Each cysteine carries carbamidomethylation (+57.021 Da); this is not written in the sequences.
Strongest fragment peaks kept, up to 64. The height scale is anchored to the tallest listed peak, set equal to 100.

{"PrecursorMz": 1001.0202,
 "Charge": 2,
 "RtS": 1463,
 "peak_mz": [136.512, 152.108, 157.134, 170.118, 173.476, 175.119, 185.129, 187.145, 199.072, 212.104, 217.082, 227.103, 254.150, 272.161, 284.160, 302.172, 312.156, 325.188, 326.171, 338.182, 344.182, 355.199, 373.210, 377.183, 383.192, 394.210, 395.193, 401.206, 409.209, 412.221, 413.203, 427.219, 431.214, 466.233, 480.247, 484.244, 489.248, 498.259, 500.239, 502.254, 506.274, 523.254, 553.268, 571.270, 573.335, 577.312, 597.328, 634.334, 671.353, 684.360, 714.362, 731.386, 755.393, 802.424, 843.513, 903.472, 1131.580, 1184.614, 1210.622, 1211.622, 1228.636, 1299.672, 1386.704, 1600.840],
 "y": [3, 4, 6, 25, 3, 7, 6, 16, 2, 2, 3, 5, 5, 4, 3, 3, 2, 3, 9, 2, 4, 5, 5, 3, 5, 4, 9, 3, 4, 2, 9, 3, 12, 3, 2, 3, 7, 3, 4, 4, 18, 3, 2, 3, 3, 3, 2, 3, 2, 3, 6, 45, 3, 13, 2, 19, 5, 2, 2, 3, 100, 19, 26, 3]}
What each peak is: 175.119 [y1+]; 338.182 [y2+]; 506.274 [y4+]; 577.312 [y5+]; 634.334 [y6+]; 731.386 [y7+]; 802.424 [y8+]; 903.472 [y9+]; 1131.580 [y11+]; 1228.636 [y12+]; 1299.672 [y13+]; 1386.704 [y14+]; 1600.840 [y15+]; 185.129 [b2+]; 272.161 [b3+]; 401.206 [b4+]; 684.360 [b13++]; 489.248 [y4-NH3+]; 714.362 [y7-NH3+]; 1210.622 [y12-H2O+]; 1211.622 [y12-NH3+]; 254.150 [b3-H2O+]; 383.192 [b4-H2O+]; 597.328 [b5-H2O+]; 755.393 [b7-H2O+]; 157.134 [a2+]; 373.210 [a4+]; 199.072 [internal SE-H2O]; 217.082 [internal SE]; 227.103 [internal PE]; 284.160 [internal K[hydroxyisobutyryl]S-H2O]; 302.172 [internal K[hydroxyisobutyryl]S]; 326.171 [internal PEV]; 344.182 [internal EK[hydroxyisobutyryl]]; 394.210 [internal PGAPA]; 413.203 [internal SEK[hydroxyisobutyryl]-H2O]; 427.219 [internal PEVT]; 431.214 [internal SEK[hydroxyisobutyryl]]; 498.259 [internal PEVTA]; 502.254 [internal EK[hydroxyisobutyryl]SA]
Interpretation: ALSEK[hydroxyisobutyryl]SAPEVTAPGAPAYR
Estimated probability: 0.90
Molecular formula: C88H141N23O30; Theoretical neutral mass: 2000.0215 Da; Backbone bonds with an ion: 15 of 18; Protein match: Unconventional myosin-Va (Myo5a, Q99104); Location: 1228-1246; Measured neutral mass: 2000.026 Da; Residues whose order the peaks leave open: A1-L2, E9-V10, P16-A17

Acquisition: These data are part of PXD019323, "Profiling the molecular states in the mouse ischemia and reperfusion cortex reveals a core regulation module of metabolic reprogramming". Material from Mus musculus was analysed. Proteolytic enzyme: trypsin. Instrument used: Q Exactive Plus. Fragmentation used: HCD.